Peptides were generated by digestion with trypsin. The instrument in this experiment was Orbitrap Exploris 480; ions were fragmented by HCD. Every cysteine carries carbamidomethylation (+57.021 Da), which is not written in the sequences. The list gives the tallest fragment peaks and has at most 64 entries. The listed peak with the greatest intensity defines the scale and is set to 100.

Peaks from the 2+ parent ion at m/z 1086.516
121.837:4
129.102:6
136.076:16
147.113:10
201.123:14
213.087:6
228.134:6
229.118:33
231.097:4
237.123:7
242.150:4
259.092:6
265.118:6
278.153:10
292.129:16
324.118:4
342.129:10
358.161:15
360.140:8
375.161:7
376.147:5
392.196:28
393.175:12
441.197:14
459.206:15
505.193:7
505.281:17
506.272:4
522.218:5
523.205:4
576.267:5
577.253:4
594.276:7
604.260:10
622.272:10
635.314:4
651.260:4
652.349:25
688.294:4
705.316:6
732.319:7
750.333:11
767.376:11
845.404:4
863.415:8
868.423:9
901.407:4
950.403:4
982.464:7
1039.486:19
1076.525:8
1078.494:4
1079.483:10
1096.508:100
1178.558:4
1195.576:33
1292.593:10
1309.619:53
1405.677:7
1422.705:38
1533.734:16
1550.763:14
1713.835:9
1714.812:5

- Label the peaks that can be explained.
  [(147.113, "y1 +K"), (278.153, "y2 +M"), (392.196, "y3 +N"), (505.281, "y4 +L"), (652.349, "y5 +F"), (767.376, "y6 +D"), (868.423, "y7 +T"), (982.464, "y8 +N"), (1039.486, "y9 +G"), (1096.508, "y10 +G"), (1195.576, "y11 +V"), (1309.619, "y12 +N"), (1422.705, "y13 +L"), (1550.763, "y14 +Q"), (1713.835, "y15 +Y"), (229.118, "b2 +VE"), (358.161, "b3 +E"), (459.206, "b4 +T"), (622.272, "b5 +Y"), (750.333, "b6 +Q"), (863.415, "b7 +L"), (1076.525, "b9 +NV"), (129.102, "y1-H2O"), (1078.494, "y10-H2O"), (1079.483, "y10-NH3"), (1178.558, "y11-NH3"), (1292.593, "y12-NH3"), (1533.734, "y14-NH3"), (441.197, "b4-H2O"), (604.260, "b5-H2O"), (732.319, "b6-H2O"), (845.404, "b7-H2O"), (201.123, "a2"), (594.276, "a5"), (213.087, "internal ET-H2O"), (228.134, "internal LN"), (231.097, "internal ET"), (237.123, "internal TY-CO"), (242.150, "internal QL"), (259.092, "internal EE"), (265.118, "internal TY"), (292.129, "internal YQ"), (342.129, "internal EET-H2O"), (360.140, "internal EET"), (393.175, "internal TYQ"), (522.218, "internal ETYQ"), (523.205, "internal EETY"), (136.076, "imm Y")]

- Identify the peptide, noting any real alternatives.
  VEETYQLNVGGNTDFLNMK (almost certain, 99%)

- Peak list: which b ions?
  b2, b3, b4, b5, b6, b7 and b9.

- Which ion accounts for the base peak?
  Assignment for m/z 1096.508: y10, i.e. the last 10 residues (GGNTDFLNMK), charge 1+.